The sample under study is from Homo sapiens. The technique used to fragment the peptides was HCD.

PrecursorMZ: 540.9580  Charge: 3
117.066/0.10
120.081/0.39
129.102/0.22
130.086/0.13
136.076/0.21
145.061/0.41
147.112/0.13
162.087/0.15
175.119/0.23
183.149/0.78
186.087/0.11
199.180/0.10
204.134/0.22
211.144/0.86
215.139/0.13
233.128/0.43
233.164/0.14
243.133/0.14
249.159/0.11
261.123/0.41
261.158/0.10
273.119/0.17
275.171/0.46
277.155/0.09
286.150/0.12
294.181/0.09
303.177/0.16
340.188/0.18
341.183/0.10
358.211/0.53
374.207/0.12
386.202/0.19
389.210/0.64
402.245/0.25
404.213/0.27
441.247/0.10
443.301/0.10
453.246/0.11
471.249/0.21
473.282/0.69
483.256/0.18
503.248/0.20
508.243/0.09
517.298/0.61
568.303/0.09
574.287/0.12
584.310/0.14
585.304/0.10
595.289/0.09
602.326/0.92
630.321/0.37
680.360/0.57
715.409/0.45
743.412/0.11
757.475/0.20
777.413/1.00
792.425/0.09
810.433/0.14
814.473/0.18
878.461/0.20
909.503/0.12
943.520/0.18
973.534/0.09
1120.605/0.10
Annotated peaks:
- 147.11: y1 +K
- 204.13: y2 +G
- 275.17: y3 +A
- 404.21: y4 +E
- 517.30: y5 +I
- 680.36: y6 +Y
- 777.41: y7 +P
- 389.21: y7^2
- 878.46: y8 +T
- 145.06: b2 +SG
- 273.12: b3 +Q
- 483.26: b5 +PL
- 630.32: b6 +F
- 743.41: b7 +L
- 129.10: y1-H2O
- 130.09: y1-NH3
- 386.20: y4-H2O
- 973.53: y9-H2O
- 1120.61: y10-H2O
- 117.07: a2
- 602.33: a6
- 715.41: a7
- 358.21: PLF internal
- 374.21: PYI internal
- 503.25: PYIE internal
- 574.29: PYIEA internal
- 120.08: immonium F
- 136.08: immonium Y
Assignment: SGQPLFLTPYIEAGK (prob. 0.99)
Mods: none | Formula: C76H117N17O22 | Calculated mass: 1619.8559 Da | Precursor error: -2.3 ppm | Intensity explained: 55% | Source protein: Probable serine carboxypeptidase CPVL (CPVL, Q9H3G5) | Protein positions: 39-53 | Taxon: Homo sapiens